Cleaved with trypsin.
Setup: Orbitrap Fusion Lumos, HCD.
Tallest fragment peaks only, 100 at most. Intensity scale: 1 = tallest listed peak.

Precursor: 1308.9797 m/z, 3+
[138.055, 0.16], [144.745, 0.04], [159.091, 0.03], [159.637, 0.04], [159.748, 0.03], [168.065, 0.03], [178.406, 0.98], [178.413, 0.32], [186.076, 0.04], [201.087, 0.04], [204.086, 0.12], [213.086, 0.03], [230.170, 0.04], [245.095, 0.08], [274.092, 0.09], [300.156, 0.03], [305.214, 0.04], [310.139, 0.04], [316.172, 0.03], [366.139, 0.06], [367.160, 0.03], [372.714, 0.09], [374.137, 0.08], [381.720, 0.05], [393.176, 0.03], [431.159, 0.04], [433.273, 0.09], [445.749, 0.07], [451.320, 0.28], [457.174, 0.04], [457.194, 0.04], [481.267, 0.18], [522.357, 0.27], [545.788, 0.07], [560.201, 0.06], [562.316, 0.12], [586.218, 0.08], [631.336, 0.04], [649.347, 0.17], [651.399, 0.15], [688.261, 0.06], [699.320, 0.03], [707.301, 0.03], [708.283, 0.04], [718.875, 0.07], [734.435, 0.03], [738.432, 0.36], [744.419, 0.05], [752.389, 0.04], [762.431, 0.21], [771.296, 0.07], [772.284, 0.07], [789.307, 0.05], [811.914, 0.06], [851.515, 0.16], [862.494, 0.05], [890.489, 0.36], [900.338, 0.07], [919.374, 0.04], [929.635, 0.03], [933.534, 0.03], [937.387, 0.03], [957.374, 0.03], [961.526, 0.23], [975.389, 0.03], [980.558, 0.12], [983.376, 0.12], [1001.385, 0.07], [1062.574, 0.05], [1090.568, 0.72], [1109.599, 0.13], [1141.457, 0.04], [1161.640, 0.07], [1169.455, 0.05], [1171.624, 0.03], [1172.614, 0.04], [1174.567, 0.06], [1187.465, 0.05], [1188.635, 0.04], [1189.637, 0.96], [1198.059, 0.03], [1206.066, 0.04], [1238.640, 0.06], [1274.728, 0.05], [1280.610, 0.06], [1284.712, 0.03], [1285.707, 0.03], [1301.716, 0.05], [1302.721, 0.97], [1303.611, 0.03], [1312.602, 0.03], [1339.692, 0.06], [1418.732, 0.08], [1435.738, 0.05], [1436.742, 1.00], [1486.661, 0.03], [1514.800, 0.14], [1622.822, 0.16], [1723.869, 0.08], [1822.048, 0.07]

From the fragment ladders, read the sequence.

The precursor at m/z 1308.9797, charge 3+, has a neutral mass of 3923.917 Da.

Reading the y ions from the C-terminus, with water plus a proton (19.018) as the start:
y1 451.320: +432.302 = K(+304.21)
y2 522.357: +71.037 = A
y3 651.399: +129.042 = E
y4 738.432: +87.033 = S
y5 851.515: +113.083 = L/I
y6 980.558: +129.043 = E
y7 1109.599: +129.041 = E
y8 1238.640: +129.041 = E
y9 1339.692: +101.052 = T
y10 1436.742: +97.050 = P
y11 1622.822: +186.080 = W
y12 1723.869: +101.047 = T
Final y -> MH+: 2201.06 = an unassigned stretch

The b ions, taken from the N-terminus, build up from a proton (1.007):
b1 433.273: +432.266 = Q with the terminal +304.21
b2 562.316: +129.043 = E
b3 649.347: +87.031 = S
b4 762.431: +113.084 = L/I
b5 890.489: +128.058 = Q
b6 961.526: +71.037 = A
b7 1090.568: +129.042 = E
b8 1189.637: +99.069 = V
b9 1302.721: +113.084 = L/I
b11 1514.800: +212.079 = a gap that may be D + P (this step gives no order)

The complement of y 1723.869 lies 687.26 from b 1514.800: an unassigned stretch

Sequence with mass gaps: (tmtpro)-QESLQAEVL[212.079][687.26]TWPTEEELSEAK(tmtpro). Mass does not tell L from I, so L stands for either.

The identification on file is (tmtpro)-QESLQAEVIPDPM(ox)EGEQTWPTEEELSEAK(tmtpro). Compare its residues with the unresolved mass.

PD weighs 212.080, for the gap of 212.079.
PM(ox)EGEQ weighs 687.253, for the gap of 687.26.
Whole peptide: calculated 3923.912 Da, measured 3923.917.

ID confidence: 99%
Explained peaks: y1+ 451.320, y2+ 522.357, y3+ 651.399, y4+ 738.432, y5+ 851.515, y6+ 980.558, y7+ 1109.599, y8+ 1238.640, y9+ 1339.692, y10+ 1436.742, y10++ 718.875, y11+ 1622.822, y11++ 811.914, y12+ 1723.869, y18++ 1206.066, b1+ 433.273, b2+ 562.316, b3+ 649.347, b4+ 762.431, b5+ 890.489, b6+ 961.526, b7+ 1090.568, b8+ 1189.637, b9+ 1302.721, b11+ 1514.800, y10-H2O+ 1418.732, b3-H2O+ 631.336, b4-H2O+ 744.419, b8-H2O+ 1171.624, b8-NH3+ 1172.614, b9-H2O+ 1284.712, a4+ 734.435, a5+ 862.494, a6+ 933.534, a7+ 1062.574, a8+ 1161.640, a9+ 1274.728, int AE 201.087, int PD 213.086, int PM(ox) 245.095, int AEV 300.156, int PDP 310.139, int PM(ox)E 374.137, int PM(ox)EG 431.159, int PDPM(ox) 457.174, int PTEE 457.194, int PM(ox)EGE 560.201, int PDPM(ox)E 586.218, int PM(ox)EGEQ 688.261, int PTEEEL 699.320, imm(W) 159.091, intact tag 305.214, b9-H2O+ iso1 1285.707